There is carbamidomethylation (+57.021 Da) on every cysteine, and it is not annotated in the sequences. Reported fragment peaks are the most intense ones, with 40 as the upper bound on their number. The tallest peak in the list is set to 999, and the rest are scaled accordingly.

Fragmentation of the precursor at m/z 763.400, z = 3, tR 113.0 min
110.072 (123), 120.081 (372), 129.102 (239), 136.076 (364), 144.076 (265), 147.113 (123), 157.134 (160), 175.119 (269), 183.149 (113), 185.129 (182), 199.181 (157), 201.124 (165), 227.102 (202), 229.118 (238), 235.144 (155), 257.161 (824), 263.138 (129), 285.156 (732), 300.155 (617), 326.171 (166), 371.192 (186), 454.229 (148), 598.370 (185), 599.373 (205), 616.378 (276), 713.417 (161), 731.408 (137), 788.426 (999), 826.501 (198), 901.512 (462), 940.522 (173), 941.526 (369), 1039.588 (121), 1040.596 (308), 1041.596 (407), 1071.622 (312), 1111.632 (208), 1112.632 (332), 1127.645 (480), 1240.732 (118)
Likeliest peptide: IDAATYEPEVQGLIGDQVTLR, probability 90%
Modified residues: none
Calculated monoisotopic mass: 2287.1696 Da
Bond coverage: 9 of 20
Measured neutral mass: 2287.178 Da
Residues whose order the peaks leave open: I1-D2, T5-Q11, G12-L13, Q17-L20
Peak assignments: [(136.076, "Imm-Y"), (175.119, "y1"), (201.124, "a2"), (229.118, "b2"), (285.156, "internal VQG"), (300.155, "b3"), (326.171, "internal PEV"), (371.192, "b4"), (454.229, "b5-H2O"), (598.370, "y5-H2O"), (616.378, "y5"), (731.408, "y6"), (788.426, "y7"), (901.512, "y8"), (1071.622, "y10")]

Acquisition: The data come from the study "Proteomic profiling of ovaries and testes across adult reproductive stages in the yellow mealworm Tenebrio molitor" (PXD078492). Taxon: Tenebrio molitor. Conditions of this sample: material: ovary; time: 1 days post-eclosion. Digest: trypsin. The instrument was Q Exactive HF, and the fragmentation method was HCD.